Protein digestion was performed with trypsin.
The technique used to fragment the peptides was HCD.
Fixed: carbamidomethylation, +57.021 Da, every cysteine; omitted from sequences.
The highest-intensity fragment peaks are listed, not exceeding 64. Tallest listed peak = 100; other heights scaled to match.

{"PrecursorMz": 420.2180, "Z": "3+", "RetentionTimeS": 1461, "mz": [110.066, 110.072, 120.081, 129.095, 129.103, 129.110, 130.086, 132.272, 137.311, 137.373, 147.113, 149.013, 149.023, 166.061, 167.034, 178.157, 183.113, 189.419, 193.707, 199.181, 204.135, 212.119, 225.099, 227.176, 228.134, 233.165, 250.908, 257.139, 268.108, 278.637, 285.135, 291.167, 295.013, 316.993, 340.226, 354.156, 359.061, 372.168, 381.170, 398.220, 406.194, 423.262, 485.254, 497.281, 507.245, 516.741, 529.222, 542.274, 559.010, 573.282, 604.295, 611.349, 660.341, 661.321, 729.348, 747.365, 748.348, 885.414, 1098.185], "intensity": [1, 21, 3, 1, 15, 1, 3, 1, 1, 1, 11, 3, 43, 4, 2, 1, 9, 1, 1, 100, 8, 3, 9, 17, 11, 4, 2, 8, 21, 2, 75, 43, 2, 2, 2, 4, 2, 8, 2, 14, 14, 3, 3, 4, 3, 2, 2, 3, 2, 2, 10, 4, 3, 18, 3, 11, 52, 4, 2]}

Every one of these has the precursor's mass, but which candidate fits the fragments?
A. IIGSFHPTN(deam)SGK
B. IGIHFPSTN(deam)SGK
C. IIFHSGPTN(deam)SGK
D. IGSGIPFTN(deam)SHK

IIFHSGPTN(deam)SGK, labeled C. Match counts for b and y ions: 9 for A, 6 for B, 12 for C and 2 for D.

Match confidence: very high
Labelled peaks: 110.072: imm H | 120.081: imm F | 129.103: y1-H2O | 130.086: y1-NH3 | 147.113: y1 | 199.181: a2 | 204.135: y2 | 225.099: HS internal | 227.176: b2 | 257.139: FH-CO internal | 285.135: FH internal | 291.167: y3 | 354.156: FHS-H2O internal | 372.168: FHS internal | 398.220: IFH internal | 406.194: y4 | 485.254: IFHS internal | 507.245: y5 | 516.741: y10++ | 573.282: y11++ | 604.295: y6 | 661.321: y7 | 748.348: y8 | 885.414: y9